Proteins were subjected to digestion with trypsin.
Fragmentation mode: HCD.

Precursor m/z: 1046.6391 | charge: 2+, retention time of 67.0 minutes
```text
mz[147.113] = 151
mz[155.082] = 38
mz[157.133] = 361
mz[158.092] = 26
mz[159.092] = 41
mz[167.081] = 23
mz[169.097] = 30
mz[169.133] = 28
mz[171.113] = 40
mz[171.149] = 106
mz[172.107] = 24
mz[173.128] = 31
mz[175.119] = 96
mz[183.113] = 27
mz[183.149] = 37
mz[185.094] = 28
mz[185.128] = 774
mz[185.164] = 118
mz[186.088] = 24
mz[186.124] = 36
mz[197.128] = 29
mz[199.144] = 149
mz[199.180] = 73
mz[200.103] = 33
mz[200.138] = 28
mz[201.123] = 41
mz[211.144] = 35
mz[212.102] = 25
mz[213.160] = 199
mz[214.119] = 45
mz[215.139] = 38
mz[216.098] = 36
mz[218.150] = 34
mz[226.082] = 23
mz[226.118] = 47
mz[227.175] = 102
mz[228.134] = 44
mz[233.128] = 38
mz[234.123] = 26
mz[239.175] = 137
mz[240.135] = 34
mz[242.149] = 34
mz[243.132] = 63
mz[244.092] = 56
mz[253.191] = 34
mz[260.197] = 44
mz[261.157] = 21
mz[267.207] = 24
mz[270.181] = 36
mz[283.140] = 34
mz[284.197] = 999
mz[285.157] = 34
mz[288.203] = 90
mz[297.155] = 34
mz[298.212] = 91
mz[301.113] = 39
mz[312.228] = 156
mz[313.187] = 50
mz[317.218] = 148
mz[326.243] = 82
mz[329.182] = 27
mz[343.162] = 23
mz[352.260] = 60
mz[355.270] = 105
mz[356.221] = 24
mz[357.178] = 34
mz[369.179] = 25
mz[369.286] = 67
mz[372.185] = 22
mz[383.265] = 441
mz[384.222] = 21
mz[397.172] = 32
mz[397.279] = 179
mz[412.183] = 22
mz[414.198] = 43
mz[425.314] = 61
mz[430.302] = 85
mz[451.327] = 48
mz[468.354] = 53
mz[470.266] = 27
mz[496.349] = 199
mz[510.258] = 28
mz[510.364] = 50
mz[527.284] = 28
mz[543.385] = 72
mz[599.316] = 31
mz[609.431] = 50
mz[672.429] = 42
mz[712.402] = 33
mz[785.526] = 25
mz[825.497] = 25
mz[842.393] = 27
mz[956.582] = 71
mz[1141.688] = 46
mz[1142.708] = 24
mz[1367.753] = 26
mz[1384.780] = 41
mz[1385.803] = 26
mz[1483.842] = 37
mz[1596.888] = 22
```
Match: AIVVLLVNEGKGNLELLGLK
Reliability: 99%
Molecular formula: C96H170N24O27
Theoretical neutral mass: 2091.2667 Da
Cleavages seen: 14 of 19
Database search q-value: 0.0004
Measured neutral mass: 2091.264 Da
Matched peaks:
mz,ion
147.11,y1
260.20,y2
317.22,y3
430.30,y4
543.39,y5
672.43,y6
956.58,y9
1141.69,y11
1384.78,y13
1483.84,y14
185.13,b2
284.20,b3
383.27,b4
496.35,b5
609.43,b6
1367.75,y13-NH3
157.13,a2
355.27,a4
468.35,a5
171.11,int. LG
171.15,int. VV-CO
185.16,int. IV-CO
186.12,int. GK
199.14,int. VV
199.18,int. LL-CO
200.14,int. NL-CO
213.16,int. IV
214.12,int. VN
215.14,int. LE-CO
216.10,int. NE-CO
226.08,int. NE-H2O
227.18,int. LL
228.13,int. NL
243.13,int. LE
244.09,int. NE
285.16,int. GNL
301.11,int. NEG
312.23,int. IVV
326.24,int. VLL
343.16,int. VNE
356.22,int. LEL
357.18,int. NLE
372.19,int. EGKG
397.28,int. LLGL
414.20,int. GNLE
425.31,int. IVVL